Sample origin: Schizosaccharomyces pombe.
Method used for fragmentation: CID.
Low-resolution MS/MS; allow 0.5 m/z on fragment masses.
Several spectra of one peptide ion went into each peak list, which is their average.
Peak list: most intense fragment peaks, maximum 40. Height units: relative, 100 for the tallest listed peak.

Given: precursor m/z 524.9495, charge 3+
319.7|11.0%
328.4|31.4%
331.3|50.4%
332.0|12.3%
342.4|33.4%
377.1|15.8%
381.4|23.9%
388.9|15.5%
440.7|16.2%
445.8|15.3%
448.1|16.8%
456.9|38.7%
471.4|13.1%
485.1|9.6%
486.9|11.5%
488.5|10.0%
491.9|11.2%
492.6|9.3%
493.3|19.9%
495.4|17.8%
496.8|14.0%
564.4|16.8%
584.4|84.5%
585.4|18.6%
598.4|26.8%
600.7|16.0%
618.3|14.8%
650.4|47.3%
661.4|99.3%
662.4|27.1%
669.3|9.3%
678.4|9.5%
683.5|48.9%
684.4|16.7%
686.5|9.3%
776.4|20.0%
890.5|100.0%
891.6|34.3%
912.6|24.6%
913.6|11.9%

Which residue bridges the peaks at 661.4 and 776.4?
gap=115.0; residue=aspartate (D); residue mass=115.0

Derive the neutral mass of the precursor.
A neutral mass of 1571.827 Da follows from (m/z − 1.00728) × 3.

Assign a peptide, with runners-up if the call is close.
SRLNIVNDPASSATK (0.99)

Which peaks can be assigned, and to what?
y5 at 493.3, y6 at 564.4, y7 at 661.4, y7(2+) at 331.3, y8 at 776.4, y8(2+) at 388.9, y9 at 890.5, y9(2+) at 445.8, y10(2+) at 495.4, b4 at 471.4, b6 at 683.5, b6(2+) at 342.4, b8 at 912.6, b8(2+) at 456.9, b5 or b11(2+) at 584.4, y7 M+1 at 662.4, b6 M+1 at 684.4, y9 M+1 at 891.6, b8 M+1 at 913.6

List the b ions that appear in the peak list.
b4, b6 and b8.

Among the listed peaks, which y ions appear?
y5, y6, y7, y8, y9 and y10.

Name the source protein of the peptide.
Sulfite reductase [NADPH] subunit beta (sir1, Q1K9C2), residues 412 to 426.

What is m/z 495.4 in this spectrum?
At m/z 495.4: y10(2+), corresponding to the last 10 residues (VNDPASSATK), charge 2+.